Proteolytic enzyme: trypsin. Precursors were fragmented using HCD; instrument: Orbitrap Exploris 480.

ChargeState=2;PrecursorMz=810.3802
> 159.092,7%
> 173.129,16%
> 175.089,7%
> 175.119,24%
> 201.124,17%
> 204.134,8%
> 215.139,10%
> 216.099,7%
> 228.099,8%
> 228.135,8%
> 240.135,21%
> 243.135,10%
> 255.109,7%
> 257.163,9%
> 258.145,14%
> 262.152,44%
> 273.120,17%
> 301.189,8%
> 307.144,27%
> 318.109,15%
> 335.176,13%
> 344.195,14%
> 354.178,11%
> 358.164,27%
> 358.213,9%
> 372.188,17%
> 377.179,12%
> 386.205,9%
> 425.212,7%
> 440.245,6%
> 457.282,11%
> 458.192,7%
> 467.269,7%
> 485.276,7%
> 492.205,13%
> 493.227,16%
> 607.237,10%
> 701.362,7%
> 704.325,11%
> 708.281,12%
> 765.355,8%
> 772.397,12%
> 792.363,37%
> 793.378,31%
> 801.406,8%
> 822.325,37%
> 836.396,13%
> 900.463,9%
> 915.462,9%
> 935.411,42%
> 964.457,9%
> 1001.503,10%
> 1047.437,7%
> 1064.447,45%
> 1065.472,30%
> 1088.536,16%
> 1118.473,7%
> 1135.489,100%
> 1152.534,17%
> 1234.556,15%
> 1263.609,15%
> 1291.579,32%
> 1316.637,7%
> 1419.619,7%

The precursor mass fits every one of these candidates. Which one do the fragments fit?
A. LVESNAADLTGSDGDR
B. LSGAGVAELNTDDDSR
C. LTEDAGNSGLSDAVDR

(B)

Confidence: very high
What each peak is:
- y10+, 1135.489
- y9+, 1064.447
- y2+, 262.152
- y8+, 935.411
- y7+, 822.325
- y12+, 1291.579
- y1+, 175.119
- b3-H2O+, 240.135
- int. SGAG, 273.120
- b2+, 201.124
- a2+, 173.129
- y11+, 1234.556
- b3+, 258.145
- y4+, 492.205
- y3+, 377.179
- y6+, 708.281
- int. EL, 243.135
- y5+, 607.237
- int. EL-CO, 215.139
- b5+, 386.205
- int. LN, 228.135
- int. NT, 216.099
- b6+, 485.276